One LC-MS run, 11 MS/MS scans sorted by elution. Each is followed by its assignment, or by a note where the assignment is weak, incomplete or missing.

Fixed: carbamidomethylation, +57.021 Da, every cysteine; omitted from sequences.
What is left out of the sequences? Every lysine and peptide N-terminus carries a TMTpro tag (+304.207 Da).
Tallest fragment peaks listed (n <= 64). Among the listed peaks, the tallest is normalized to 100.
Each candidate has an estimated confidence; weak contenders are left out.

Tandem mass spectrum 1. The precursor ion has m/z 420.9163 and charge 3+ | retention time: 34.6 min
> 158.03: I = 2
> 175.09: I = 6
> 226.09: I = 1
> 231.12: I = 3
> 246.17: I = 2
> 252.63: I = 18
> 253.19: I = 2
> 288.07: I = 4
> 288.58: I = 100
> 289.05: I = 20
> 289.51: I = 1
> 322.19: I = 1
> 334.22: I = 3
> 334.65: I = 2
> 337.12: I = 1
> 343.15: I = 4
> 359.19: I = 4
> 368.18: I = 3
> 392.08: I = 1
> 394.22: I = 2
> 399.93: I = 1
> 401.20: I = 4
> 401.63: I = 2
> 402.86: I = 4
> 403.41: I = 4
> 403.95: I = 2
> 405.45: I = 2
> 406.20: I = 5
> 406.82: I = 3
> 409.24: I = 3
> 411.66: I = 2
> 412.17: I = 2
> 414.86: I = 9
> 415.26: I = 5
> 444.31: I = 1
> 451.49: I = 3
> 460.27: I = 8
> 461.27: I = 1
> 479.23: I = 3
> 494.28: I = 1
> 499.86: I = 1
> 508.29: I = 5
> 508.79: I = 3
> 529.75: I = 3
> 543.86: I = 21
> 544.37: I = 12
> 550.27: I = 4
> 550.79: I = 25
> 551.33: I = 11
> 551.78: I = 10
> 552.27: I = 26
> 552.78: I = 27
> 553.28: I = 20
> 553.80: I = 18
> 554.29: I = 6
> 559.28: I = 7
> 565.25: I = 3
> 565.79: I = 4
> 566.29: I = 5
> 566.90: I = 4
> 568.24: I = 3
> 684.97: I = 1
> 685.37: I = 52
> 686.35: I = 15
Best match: RDPQTLAR - high
Modifications: only the fixed ones
Share of listed intensity explained: 44%
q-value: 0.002
Measured neutral mass: 1259.727 Da
Fragment assignments: y1 = 175.09; y2 = 246.17; y3 = 359.19; y4 = 460.27; y6 = 685.37; y6++ = 343.15; b2++ = 288.58; b6++ = 508.29; b7++ = 543.86; b2-NH3 = 559.28; precursor-H2O+++ = 414.86; y6 13C = 686.35

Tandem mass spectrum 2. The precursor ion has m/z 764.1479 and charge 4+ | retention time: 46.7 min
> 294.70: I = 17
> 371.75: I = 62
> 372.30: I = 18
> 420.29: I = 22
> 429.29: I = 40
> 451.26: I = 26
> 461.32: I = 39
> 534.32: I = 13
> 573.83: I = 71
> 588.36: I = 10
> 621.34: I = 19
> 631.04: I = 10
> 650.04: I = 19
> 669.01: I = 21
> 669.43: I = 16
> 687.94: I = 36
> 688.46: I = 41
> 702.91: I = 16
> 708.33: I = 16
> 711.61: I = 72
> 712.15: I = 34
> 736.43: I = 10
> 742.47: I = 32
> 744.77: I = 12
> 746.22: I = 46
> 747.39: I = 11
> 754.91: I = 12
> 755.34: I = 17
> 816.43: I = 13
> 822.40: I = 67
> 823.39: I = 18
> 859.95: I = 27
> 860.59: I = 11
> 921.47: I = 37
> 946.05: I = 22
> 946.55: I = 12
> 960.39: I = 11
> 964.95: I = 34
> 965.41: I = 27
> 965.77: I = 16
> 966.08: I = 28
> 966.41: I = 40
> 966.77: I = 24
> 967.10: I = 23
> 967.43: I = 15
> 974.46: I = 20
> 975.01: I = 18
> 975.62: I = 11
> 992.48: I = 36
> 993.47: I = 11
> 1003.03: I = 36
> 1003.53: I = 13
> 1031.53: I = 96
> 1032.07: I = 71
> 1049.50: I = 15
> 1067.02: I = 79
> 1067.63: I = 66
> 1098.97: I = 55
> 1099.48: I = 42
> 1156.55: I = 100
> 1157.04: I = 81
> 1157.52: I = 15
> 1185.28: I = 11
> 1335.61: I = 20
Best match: N[Deamidated]GGSSNVAGGGGDSGGIKDDGPHK - fairly high
Modifications: deamidation on N1
Share of listed intensity explained: 51%
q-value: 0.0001
Protein match: Uncharacterized protein (KY5_2738, A0A291Q8A8)
Measured neutral mass: 3052.562 Da
Fragment assignments: y1 = 451.26; y2 = 588.36; y2++ = 294.70; y4 = 742.47; y4++ = 371.75; y5++ = 429.29; y13++ = 946.05; y14++ = 975.01; y15++ = 1003.03; y16++ = 1031.53; y16+++ = 688.46; y17++ = 1067.02; b1 = 420.29; b3 = 534.32; b4 = 621.34; b5 = 708.33; b6 = 822.40; b7 = 921.47; b8 = 992.48; b9 = 1049.50; b13 = 1335.61; b19++ = 1098.97; b20++ = 1156.55; b21++ = 1185.28; b14-H2O++ or y7++ = 702.91; b14++ or y17+++ = 712.15; b17-H2O++ or y10++ = 816.43; y22+++ or y11++ = 859.95; b6 13C = 823.39; b8 13C = 993.47

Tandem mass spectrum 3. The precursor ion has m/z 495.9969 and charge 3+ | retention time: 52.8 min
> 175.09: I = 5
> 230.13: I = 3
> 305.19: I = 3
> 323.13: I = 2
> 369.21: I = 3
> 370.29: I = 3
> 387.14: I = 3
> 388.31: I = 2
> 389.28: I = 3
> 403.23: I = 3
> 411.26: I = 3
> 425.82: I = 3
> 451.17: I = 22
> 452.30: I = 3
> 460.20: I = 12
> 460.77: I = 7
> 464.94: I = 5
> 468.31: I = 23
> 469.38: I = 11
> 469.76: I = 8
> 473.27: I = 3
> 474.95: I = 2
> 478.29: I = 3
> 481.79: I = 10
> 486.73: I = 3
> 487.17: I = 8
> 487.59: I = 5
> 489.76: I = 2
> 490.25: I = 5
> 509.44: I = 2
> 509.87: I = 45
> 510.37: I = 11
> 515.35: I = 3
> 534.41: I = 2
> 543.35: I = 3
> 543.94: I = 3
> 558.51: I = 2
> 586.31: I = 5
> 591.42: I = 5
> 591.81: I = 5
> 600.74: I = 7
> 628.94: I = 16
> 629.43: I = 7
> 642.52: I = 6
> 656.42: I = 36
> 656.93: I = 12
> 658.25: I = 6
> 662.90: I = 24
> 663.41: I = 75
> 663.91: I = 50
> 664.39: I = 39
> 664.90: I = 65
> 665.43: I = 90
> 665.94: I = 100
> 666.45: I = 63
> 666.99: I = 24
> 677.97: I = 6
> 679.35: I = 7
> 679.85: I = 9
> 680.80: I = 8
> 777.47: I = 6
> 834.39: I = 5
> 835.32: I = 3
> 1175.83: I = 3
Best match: PLAKPPVR - fairly high
Modifications: only the fixed ones
Share of listed intensity explained: 15%
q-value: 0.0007
Measured neutral mass: 1484.969 Da
Fragment assignments: y1 = 175.09; y4 = 468.31; b2 = 515.35; b3 = 586.31; b4++ = 509.87; b7++ = 656.42; y5++ or y4-NH3 = 451.17

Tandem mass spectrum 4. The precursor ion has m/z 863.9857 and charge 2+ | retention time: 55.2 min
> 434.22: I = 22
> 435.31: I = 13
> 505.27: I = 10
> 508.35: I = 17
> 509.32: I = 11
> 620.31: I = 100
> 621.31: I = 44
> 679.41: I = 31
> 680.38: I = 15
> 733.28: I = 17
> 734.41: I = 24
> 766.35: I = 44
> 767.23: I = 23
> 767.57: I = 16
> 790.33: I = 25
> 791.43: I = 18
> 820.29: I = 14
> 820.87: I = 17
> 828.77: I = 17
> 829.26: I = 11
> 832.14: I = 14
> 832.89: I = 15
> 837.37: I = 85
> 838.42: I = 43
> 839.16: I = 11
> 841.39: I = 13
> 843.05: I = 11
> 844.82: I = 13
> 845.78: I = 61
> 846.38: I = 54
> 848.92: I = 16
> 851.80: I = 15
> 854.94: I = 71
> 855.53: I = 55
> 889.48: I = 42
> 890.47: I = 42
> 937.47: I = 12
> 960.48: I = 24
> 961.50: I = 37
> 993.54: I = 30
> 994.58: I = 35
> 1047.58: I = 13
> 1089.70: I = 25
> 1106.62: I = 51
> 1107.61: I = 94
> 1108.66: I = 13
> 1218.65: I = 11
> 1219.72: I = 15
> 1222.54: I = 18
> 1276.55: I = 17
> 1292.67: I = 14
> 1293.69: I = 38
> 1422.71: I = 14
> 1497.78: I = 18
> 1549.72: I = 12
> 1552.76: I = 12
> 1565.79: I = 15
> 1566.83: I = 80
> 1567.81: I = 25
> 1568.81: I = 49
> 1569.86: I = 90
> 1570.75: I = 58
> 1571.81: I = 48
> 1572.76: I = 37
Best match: EADLGVASGNGK at M+1 - fairly high / EADLGVASGN[Deamidated]GK - very low
A deamidated peptide is hard to tell from a heavier isotope of the unmodified one.
Modifications: only the fixed ones
Share of listed intensity explained: 37%
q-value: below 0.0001
Protein match: 4-hydroxy-3-methylbut-2-en-1-yl diphosphate synthase (flavodoxin) (ispG, A0A291QKR2)
Measured neutral mass: 1725.957 Da (M+1 peak)
Fragment assignments (first sequence): y2 = 508.35; y4 = 679.41; y5 = 766.35; y6 = 837.37; y8 = 993.54; y9 = 1106.62; y11 = 1292.67; b1 = 434.22; b2 = 505.27; b3 = 620.31; b4 = 733.28; b5 = 790.33; b6 = 889.48; b7 = 960.48; b8 = 1047.58; b10 = 1218.65; precursor-H2O++ = 854.94; b3 13C = 621.31; y4 13C = 680.38; y5 13C = 767.23; y6 13C = 838.42

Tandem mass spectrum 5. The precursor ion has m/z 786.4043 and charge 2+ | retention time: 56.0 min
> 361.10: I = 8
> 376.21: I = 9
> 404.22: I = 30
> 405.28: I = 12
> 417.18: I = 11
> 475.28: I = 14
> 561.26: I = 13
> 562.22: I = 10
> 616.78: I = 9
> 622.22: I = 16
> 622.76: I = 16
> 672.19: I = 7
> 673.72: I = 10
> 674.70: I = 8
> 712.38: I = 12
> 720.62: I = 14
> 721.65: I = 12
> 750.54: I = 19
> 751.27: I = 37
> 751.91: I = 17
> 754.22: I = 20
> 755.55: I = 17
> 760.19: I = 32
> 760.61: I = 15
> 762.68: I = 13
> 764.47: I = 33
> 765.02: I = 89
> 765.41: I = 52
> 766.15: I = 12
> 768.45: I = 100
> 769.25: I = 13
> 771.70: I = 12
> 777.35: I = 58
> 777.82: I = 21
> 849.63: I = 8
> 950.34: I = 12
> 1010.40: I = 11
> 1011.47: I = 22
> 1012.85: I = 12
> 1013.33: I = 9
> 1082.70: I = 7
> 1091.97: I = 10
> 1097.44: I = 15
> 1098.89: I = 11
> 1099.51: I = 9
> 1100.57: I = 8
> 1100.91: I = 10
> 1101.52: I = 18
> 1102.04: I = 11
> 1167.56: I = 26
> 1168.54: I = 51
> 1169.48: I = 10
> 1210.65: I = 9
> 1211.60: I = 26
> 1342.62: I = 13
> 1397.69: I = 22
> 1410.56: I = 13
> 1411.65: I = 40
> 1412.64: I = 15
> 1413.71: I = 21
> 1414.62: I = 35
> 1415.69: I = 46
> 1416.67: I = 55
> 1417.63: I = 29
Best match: no confident match
Measured neutral mass: 1570.794 Da

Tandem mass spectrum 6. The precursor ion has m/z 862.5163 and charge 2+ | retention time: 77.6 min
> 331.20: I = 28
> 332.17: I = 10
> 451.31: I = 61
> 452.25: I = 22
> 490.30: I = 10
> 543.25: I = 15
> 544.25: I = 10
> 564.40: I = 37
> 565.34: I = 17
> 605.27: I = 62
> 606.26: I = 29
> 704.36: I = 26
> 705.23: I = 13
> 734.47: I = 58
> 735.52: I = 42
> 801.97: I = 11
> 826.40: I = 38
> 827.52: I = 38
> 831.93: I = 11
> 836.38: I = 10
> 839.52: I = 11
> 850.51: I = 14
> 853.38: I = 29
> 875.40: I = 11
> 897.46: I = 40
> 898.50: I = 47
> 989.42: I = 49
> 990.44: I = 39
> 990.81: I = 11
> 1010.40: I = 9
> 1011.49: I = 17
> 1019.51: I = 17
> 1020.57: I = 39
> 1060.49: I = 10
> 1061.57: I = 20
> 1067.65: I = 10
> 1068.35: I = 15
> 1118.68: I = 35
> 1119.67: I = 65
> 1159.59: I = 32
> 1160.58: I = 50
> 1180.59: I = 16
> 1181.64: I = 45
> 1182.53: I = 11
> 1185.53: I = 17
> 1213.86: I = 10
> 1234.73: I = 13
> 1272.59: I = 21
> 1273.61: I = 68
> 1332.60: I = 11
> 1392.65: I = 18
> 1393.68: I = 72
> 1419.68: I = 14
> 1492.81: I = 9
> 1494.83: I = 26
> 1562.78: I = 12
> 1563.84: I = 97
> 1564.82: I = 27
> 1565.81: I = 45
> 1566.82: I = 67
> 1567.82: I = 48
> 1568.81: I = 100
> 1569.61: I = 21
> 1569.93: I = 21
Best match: GGADVGLDAVLK at M+1 - high
Modifications: only the fixed ones
Share of listed intensity explained: 28%
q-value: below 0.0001
Protein match: Putative iron-regulated membrane protein, Iron-uptake factor PiuB (KY5_7653, A0A291QLU1)
Measured neutral mass: 1723.018 Da (M+1 peak)
Fragment assignments: y1 = 451.31; y2 = 564.40; y4 = 734.47; y7 = 1019.51; y8 = 1118.68; b3 = 490.30; b4 = 605.27; b5 = 704.36; b8 = 989.42; b9 = 1060.49; b10 = 1159.59; b11 = 1272.59; y1 13C = 452.25; y2 13C = 565.34; b4 13C = 606.26; b5 13C = 705.23; b8 13C = 990.44

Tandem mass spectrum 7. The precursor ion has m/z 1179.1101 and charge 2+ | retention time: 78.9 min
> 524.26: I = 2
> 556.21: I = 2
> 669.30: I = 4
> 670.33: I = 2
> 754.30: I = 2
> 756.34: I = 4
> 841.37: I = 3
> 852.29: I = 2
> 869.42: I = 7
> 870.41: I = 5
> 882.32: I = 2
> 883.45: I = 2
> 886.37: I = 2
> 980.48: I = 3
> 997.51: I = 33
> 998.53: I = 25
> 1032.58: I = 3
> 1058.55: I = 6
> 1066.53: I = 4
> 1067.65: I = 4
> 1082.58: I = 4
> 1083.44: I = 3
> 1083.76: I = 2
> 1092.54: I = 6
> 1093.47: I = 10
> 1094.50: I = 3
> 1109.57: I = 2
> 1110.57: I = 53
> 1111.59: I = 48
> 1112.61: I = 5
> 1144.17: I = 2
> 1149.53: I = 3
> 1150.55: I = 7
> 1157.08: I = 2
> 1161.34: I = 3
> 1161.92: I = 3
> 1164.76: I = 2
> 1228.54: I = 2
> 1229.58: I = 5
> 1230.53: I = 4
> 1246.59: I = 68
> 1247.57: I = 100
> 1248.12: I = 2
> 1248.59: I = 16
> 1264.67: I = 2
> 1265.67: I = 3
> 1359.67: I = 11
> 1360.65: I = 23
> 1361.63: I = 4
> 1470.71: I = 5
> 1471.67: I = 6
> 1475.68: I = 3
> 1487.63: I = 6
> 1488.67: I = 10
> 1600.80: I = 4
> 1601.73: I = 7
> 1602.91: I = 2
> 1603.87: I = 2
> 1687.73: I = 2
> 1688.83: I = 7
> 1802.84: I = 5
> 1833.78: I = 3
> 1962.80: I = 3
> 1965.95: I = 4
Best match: SYNSLQ[Deamidated]LPGPLQTEEYGR - medium / SYN[Deamidated]SLQLPGPLQTEEYGR - very low / SYNSLQLPGPLQTEEYGR at M+1 - very low
A deamidated peptide is hard to tell from a heavier isotope of the unmodified one.
Protein match: DNA-binding protein in cluster with Type I restriction-modification system (KY5_2653c, A0A291Q7G7)
Measured neutral mass: 2356.206 Da
Fragment assignments (first sequence): y4 = 524.26; y6 = 754.30; y7 = 882.32; y9 = 1092.54; y10 = 1149.53; y11 = 1246.59; y12 = 1359.67; y13 = 1488.67; y14 = 1601.73; y15 = 1688.83; y16 = 1802.84; y17 = 1965.95; b3 = 669.30; b4 = 756.34; b5 = 869.42; b6 = 998.53; b9 = 1265.67; b11 = 1475.68; b12 = 1603.87; y11-H2O = 1228.54; y11-NH3 = 1229.58; y13-H2O = 1470.71; y13-NH3 = 1471.67; b6-H2O = 980.48; b7-H2O = 1093.47; b9-H2O = 1247.57; a5 = 841.37; b5 13C = 870.41; y11-NH3 13C = 1230.53; y14 13C = 1602.91

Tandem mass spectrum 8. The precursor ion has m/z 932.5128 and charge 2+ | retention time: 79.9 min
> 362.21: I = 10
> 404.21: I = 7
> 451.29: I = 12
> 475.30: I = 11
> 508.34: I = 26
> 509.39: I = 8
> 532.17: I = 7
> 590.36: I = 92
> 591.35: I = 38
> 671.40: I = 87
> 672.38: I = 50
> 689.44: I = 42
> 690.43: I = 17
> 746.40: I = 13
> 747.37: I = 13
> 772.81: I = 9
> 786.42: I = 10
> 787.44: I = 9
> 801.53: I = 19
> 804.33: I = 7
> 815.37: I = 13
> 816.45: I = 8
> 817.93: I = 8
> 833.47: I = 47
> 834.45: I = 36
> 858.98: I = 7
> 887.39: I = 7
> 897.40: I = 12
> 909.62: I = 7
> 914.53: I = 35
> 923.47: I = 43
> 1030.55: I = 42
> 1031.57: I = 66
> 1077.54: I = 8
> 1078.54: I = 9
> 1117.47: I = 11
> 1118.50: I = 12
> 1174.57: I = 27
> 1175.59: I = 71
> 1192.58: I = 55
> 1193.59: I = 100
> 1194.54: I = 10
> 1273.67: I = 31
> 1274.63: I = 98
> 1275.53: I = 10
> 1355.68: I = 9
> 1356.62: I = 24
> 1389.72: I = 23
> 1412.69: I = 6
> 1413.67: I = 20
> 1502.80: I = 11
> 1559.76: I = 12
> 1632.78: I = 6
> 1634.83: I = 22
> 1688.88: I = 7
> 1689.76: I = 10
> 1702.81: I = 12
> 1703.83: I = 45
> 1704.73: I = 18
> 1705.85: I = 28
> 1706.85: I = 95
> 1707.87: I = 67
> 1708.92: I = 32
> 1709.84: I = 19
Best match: GLDVGSPFDYGK at M+1 - high
Modifications: only the fixed ones
Share of listed intensity explained: 41%
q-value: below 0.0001
Protein match: ATP-dependent helicase DinG (KY5_5930, A0A291QHB8)
Measured neutral mass: 1863.011 Da (M+1 peak)
Fragment assignments: y1 = 451.29; y2 = 508.34; y3 = 671.40; y4 = 786.42; y6 = 1030.55; y7 = 1117.47; y8 = 1174.57; y9 = 1273.67; b1 = 362.21; b2 = 475.30; b3 = 590.36; b4 = 689.44; b5 = 746.40; b6 = 833.47; b8 = 1077.54; b9 = 1192.58; b10 = 1355.68; b11 = 1412.69; b6-H2O = 815.37; precursor-H2O++ = 923.47; y2 13C = 509.39; b3 13C = 591.35; y3 13C = 672.38; b4 13C = 690.43

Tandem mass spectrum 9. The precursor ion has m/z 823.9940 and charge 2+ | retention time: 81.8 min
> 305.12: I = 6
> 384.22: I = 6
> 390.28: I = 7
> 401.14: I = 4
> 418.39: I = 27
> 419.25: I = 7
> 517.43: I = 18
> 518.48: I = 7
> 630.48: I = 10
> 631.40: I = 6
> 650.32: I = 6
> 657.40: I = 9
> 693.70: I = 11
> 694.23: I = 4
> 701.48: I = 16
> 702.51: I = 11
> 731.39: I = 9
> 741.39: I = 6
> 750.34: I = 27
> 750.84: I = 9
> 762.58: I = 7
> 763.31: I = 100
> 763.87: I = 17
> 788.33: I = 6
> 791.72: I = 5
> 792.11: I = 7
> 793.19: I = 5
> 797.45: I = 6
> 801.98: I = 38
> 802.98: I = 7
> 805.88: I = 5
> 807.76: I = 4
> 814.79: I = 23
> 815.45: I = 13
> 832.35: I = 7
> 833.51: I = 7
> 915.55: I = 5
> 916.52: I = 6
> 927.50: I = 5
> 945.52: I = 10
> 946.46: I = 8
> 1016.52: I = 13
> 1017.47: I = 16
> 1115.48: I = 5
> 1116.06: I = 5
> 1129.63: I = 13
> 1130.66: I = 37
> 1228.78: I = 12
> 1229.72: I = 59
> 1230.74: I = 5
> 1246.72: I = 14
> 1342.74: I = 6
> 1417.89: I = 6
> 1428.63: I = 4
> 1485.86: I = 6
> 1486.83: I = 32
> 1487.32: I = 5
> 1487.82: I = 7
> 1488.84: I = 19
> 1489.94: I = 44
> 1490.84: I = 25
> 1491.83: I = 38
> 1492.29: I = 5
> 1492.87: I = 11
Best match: LVLAITGTATPER at M+1 - high
Modifications: only the fixed ones
Share of listed intensity explained: 23%
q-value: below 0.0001
Protein match: Phytoene synthase (KY5_7133, A0A291QKC6)
Measured neutral mass: 1645.973 Da (M+1 peak)
Fragment assignments: y3 = 401.14; y7 = 731.39; y8 = 832.35; y9 = 945.52; y10 = 1016.52; y11 = 1129.63; y12 = 1228.78; b1 = 418.39; b2 = 517.43; b3 = 630.48; b4 = 701.48; b6 = 915.55; b11 = 1342.74; y3-NH3 = 384.22; y6-NH3 = 657.40; y8-NH3 = 815.45; y9-H2O = 927.50; a1 = 390.28; b1 13C = 419.25; b2 13C = 518.48

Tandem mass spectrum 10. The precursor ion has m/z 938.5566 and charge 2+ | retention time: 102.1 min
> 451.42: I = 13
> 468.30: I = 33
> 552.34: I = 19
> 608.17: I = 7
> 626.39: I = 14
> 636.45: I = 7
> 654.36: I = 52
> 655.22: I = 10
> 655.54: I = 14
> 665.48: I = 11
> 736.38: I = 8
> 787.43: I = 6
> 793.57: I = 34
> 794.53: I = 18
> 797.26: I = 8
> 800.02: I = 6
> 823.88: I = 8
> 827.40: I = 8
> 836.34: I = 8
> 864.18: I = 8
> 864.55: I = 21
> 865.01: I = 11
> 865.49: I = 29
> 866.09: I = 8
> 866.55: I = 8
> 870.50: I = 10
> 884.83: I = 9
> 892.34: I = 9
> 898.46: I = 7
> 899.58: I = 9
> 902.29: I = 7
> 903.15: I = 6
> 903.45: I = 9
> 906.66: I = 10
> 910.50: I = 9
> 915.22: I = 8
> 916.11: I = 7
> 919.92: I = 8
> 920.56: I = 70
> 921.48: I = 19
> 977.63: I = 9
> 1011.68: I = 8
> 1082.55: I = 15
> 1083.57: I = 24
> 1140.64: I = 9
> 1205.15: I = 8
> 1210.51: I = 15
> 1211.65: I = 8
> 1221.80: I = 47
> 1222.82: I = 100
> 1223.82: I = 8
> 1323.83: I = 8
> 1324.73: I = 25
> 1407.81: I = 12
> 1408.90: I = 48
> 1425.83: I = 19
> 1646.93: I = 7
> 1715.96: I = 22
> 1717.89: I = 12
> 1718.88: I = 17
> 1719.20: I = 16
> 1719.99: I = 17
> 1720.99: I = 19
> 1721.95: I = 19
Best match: YWPFLAGAITK at M+1 - high
Modifications: only the fixed ones
Share of listed intensity explained: 36%
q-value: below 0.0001
Protein match: Putative METHYLTRANSFERASE (METHYLASE) (KY5_2491, A0A291Q722)
Measured neutral mass: 1875.099 Da (M+1 peak)
Fragment assignments: y1 = 451.42; y2 = 552.34; y3 = 665.48; y4 = 736.38; y5 = 793.57; y6 = 864.55; y7 = 977.63; y9 = 1221.80; y10 = 1407.81; b1 = 468.30; b2 = 654.36; b4 = 898.46; b5 = 1011.68; b6 = 1082.55; b8 = 1210.51; b9 = 1323.83; b2-H2O = 636.45; a2 = 626.39; a4 = 870.50; b2 13C = 655.22; y5 13C = 794.53; b8 13C = 1211.65

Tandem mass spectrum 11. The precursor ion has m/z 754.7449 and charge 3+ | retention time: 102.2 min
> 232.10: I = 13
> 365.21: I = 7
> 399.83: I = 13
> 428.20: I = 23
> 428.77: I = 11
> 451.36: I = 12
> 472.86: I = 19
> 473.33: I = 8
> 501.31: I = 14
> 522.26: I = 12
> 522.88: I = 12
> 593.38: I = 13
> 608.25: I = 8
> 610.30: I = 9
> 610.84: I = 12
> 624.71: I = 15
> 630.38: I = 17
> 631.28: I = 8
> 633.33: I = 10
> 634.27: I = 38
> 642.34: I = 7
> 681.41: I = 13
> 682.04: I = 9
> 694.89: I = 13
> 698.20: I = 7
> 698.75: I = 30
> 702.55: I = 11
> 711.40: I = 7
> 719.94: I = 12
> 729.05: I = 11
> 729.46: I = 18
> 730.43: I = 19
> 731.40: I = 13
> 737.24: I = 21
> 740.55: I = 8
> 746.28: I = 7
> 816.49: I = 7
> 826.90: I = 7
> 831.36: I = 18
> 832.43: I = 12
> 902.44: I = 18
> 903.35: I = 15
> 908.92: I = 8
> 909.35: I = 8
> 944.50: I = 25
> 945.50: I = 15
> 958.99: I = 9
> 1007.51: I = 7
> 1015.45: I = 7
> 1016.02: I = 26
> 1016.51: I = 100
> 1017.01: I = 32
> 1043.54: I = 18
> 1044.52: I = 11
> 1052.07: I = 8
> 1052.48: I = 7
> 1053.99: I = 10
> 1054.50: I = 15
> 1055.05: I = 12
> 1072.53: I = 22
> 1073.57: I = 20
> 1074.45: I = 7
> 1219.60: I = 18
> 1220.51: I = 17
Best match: PVEVSGAVFGLATHFVDGR - high
Modifications: only the fixed ones
Share of listed intensity explained: 48%
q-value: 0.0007
Protein match: Large membrane protein (KY5_2145, A0A291Q6P5)
Measured neutral mass: 2261.213 Da
Fragment assignments: y2 = 232.10; y5 = 593.38; y6 = 730.43; y7 = 831.36; y8 = 902.44; y9 = 1015.45; y10 = 1072.53; y11 = 1219.60; y11++ = 610.30; b2 = 501.31; b3 = 630.38; b4 = 729.46; b4++ = 365.21; b5 = 816.49; b7 = 944.50; b8 = 1043.54; b15++ = 908.92; b16++ = 958.99; b17++ = 1016.51; y4-H2O = 428.20; y10-H2O = 1054.50; b4-H2O = 711.40; a2 = 473.33; b3 13C = 631.28; y7 13C = 832.43; b7 13C = 945.50; y11 13C = 1220.51

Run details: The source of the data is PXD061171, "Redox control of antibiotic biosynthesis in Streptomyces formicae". The biological material was derived from Streptomyces formicae. Digestion protease: trypsin. Instrument = Orbitrap Eclipse; fragmentation = CID. The fragment scans are low resolution (about ±0.5 m/z).